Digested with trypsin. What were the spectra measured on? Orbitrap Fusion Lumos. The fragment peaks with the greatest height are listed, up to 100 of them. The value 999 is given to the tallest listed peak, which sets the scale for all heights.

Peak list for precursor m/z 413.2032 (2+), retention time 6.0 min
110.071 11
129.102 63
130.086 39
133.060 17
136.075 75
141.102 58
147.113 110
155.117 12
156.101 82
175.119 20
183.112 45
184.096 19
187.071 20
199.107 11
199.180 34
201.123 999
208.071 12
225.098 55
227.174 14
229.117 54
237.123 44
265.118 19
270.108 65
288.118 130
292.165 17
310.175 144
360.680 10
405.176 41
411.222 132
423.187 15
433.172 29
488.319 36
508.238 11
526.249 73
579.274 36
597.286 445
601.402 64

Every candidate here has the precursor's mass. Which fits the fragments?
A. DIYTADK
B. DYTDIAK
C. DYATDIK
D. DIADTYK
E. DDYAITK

D, that is, DIADTYK. Totals of matched b and y ions: 3 for A, 1 for B, 1 for C, 6 for D and 1 for E.

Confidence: firm, 99%
Assignments: 129.102 (y1-H2O); 130.086 (y1-NH3); 136.075 (immonium Y); 147.113 (y1); 187.071 (int. AD); 201.123 (a2); 229.117 (b2); 237.123 (int. TY-CO); 265.118 (int. TY); 270.108 (int. ADT-H2O); 288.118 (int. ADT); 292.165 (y2-H2O); 310.175 (y2); 411.222 (y3); 508.238 (y4-H2O); 526.249 (y4); 579.274 (y5-H2O); 597.286 (y5)